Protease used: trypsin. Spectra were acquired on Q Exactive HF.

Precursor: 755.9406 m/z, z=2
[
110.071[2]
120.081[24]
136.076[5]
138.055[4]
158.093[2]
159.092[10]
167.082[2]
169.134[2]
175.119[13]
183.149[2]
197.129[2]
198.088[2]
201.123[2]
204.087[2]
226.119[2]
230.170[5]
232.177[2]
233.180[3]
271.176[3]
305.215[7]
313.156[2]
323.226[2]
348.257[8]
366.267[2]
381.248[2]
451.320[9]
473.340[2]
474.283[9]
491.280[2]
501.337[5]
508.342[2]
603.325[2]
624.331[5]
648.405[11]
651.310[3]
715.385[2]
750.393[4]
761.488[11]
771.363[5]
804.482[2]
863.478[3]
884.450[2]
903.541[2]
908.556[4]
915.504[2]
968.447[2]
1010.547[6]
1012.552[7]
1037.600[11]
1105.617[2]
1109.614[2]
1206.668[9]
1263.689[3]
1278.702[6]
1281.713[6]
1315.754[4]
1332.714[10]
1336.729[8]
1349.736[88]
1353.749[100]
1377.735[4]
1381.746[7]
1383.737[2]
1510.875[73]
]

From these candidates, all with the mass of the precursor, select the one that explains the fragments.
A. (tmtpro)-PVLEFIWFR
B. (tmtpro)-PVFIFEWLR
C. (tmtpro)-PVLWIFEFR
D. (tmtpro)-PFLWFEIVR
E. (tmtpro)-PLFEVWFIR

Option B.

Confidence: near certain
Matched peaks:
imm(F): 120.081
y1-NH3: 158.093
imm(W): 159.092
y1: 175.119
y2-NH3: 271.176
tag ion: 305.215
a2: 473.340
y3: 474.283
b2: 501.337
y4: 603.325
b3: 648.405
y5: 750.393
b4: 761.488
y6: 863.478
b5: 908.556
y7: 1010.547
b6: 1037.600
y8: 1109.614
parent: 1510.875